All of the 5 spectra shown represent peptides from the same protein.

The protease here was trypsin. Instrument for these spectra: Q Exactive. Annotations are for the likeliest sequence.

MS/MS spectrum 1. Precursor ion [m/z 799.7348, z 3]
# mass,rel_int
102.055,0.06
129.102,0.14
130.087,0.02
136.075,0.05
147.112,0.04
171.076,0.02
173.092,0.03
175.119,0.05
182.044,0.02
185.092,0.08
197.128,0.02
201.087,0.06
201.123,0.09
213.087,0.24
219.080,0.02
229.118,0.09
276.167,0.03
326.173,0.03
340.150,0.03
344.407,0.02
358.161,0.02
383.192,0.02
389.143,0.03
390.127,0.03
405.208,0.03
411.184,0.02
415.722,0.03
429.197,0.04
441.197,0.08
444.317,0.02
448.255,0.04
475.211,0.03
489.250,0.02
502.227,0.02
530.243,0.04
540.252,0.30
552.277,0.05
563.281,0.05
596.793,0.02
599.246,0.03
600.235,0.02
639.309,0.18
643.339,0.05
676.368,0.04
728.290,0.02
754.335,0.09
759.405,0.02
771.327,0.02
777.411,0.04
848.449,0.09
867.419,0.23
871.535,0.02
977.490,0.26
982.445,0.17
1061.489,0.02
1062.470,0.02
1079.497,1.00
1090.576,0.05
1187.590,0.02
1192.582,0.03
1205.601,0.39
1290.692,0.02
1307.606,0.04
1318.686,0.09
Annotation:
102.06 imm. E
136.08 imm. Y
173.09 internal TA
175.12 y1
185.09 internal PD-CO
201.09 internal AE
201.12 internal DL-CO
213.09 internal PD
229.12 internal DL
276.17 y2
326.17 internal DIP
340.15 internal EID-H2O
358.16 internal EID
405.21 y3
415.72 b8-H2O 2+
429.20 internal AEID
441.20 internal DIPD
448.26 b4
489.25 b9 2+
540.25 y9 2+
552.28 y4
563.28 b5
596.79 y10 2+
639.31 y5
676.37 b6
754.34 y6
759.41 b7-H2O
777.41 b7
848.45 b8
867.42 y7
977.49 b9
982.45 y8
1061.49 y9-H2O
1062.47 y9-NH3
1079.50 y9
1090.58 b10
1187.59 b11-H2O
1192.58 y10
1205.60 b11
1290.69 a12
1307.61 y11
1318.69 b12
Sequences that fit: {"KYGVDLTAEIDIPDLDSFETR": 0.99}

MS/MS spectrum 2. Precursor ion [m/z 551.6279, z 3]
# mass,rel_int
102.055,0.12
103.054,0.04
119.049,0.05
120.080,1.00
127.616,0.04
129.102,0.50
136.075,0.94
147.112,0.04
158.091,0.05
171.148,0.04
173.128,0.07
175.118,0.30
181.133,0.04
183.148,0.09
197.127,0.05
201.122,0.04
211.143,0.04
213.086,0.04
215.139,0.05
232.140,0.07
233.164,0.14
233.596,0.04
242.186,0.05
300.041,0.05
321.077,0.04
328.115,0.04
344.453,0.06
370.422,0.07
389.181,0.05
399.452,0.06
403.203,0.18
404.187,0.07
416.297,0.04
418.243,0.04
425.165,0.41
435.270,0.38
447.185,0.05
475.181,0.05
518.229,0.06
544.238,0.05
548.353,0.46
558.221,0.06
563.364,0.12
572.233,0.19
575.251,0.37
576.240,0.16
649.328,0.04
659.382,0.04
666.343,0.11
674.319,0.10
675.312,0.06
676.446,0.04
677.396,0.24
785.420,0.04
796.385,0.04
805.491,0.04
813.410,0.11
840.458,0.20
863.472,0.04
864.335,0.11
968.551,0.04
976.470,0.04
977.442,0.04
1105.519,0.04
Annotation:
102.06 imm. E
120.08 imm. F
136.08 imm. Y
158.09 y1-NH3
175.12 y1
183.15 internal IP-CO
211.14 internal IP
213.09 internal PD
242.19 b2
328.12 internal PDD
418.24 y3-NH3
425.17 internal PPDD
435.27 y3
475.18 internal PDDF
548.35 y4
572.23 internal PPDDF
659.38 y5-H2O
666.34 b6
677.40 y5
785.42 a7
796.39 b7-NH3
813.41 b7
840.46 y6
976.47 b8
1105.52 b9
Sequences that fit: {"KIPPDDFYELFLR": 0.99}

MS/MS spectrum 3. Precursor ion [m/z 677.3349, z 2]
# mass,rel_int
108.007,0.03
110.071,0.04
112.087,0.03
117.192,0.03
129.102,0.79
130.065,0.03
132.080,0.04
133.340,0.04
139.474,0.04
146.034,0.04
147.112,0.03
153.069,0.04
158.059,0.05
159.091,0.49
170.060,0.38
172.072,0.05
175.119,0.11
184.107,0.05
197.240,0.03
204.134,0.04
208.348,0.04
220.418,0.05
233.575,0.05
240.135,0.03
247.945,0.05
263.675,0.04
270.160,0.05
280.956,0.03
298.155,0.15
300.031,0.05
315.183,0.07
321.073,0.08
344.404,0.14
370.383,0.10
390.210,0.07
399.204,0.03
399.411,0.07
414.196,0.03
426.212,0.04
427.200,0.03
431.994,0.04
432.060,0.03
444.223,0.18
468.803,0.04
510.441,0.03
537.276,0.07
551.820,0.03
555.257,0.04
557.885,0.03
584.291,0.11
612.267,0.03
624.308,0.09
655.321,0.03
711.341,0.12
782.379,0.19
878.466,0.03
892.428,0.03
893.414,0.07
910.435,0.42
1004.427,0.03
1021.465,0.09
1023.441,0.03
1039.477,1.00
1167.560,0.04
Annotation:
112.09 imm. R-NH3
159.09 imm. W
175.12 y1
298.16 b2-NH3
315.18 b2
390.21 y3
426.21 b3-H2O
427.20 b3-NH3
444.22 b3
537.28 y4
555.26 b4-NH3
584.29 y10 2+
624.31 y5
711.34 y6
782.38 y7
892.43 y8-H2O
893.41 y8-NH3
910.44 y8
1021.47 y9-H2O
1039.48 y9
Sequences that fit: {"WKEQASSFTNR": 0.90}

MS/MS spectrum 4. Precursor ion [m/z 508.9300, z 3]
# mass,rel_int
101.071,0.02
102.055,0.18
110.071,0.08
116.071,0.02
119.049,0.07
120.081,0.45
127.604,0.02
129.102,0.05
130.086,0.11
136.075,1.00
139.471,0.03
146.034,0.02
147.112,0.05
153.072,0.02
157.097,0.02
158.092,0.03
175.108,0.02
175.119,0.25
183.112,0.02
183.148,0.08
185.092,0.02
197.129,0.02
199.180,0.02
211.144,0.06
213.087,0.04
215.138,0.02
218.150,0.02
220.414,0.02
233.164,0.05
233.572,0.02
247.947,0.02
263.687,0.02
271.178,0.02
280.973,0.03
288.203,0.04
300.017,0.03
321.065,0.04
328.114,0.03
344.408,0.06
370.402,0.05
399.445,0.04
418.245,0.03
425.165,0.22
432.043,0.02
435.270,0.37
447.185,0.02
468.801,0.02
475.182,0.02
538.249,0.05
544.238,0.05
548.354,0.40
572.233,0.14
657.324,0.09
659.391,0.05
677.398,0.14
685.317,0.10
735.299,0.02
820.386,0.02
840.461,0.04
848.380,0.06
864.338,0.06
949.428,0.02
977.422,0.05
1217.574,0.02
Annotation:
102.06 imm. E
120.08 imm. F
136.08 imm. Y
158.09 y1-NH3
175.12 y1
183.15 a2
185.09 internal PD-CO
211.14 b2
213.09 internal PD
271.18 y2-NH3
288.20 y2
328.11 internal PDD
418.25 y3-NH3
425.17 internal PPDD
435.27 y3
475.18 internal PDDF
538.25 b5
548.35 y4
572.23 internal PPDDF
657.32 a6
659.39 y5-H2O
677.40 y5
685.32 b6
735.30 internal PPDDFY
820.39 a7
840.46 y6
848.38 b7
949.43 a8
977.42 b8
1217.57 y9
Sequences that fit: {"IPPDDFYELFLR": 0.99}

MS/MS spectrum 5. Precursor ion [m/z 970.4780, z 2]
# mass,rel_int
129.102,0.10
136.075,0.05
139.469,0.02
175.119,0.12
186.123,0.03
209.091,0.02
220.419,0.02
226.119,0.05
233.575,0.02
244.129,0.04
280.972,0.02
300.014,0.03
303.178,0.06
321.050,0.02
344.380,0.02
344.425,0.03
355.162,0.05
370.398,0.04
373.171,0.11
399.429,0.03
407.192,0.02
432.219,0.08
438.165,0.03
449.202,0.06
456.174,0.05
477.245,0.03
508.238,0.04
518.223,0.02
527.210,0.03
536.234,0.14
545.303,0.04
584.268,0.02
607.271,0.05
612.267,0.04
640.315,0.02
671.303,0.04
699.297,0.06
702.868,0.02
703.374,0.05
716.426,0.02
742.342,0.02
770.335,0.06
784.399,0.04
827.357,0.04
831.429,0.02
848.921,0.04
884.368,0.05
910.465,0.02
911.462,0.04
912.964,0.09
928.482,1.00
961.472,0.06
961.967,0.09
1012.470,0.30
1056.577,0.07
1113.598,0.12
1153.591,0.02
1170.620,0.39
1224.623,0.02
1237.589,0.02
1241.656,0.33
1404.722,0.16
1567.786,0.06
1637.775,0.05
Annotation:
136.08 imm. Y
175.12 y1
186.12 internal GK
226.12 b2-H2O
244.13 b2
303.18 y2
355.16 b3-H2O
373.17 b3
432.22 y3
438.17 internal EYY-H2O
456.17 internal EYY
508.24 a4
518.22 b4-H2O
527.21 internal EYYA
536.23 b4
545.30 y4
584.27 internal KEYY
671.30 a5
699.30 b5
702.87 y13 2+
703.37 y6
742.34 a6
770.34 b6
784.40 y14 2+
827.36 b7
831.43 y7
848.92 y15 2+
884.37 b8
910.47 y8-H2O
911.46 y8-NH3
912.96 y16 2+
928.48 y8
961.47 prec-H2O 2+
961.97 prec-NH3 2+
1012.47 b9
1056.58 y9
1113.60 y10
1153.59 y11-NH3
1170.62 y11
1224.62 y12-NH3
1237.59 b11
1241.66 y12
1404.72 y13
1567.79 y14
1637.78 b15
Sequences that fit: {"DKEYYAGGKPQGTIEQR": 0.99}

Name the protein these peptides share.
Primer terminal protein (3, P03681, Bacillus phage).

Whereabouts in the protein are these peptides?
KYGVDLTAEIDIPDLDSFETR (34-54), WKEQASSFTNR (60-70), DKEYYAGGKPQGTIEQR (114-130), KIPPDDFYELFLR (209-221), IPPDDFYELFLR (210-221).

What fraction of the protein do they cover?
The sequence coverage is 62 of 266 residues, equal to 23%.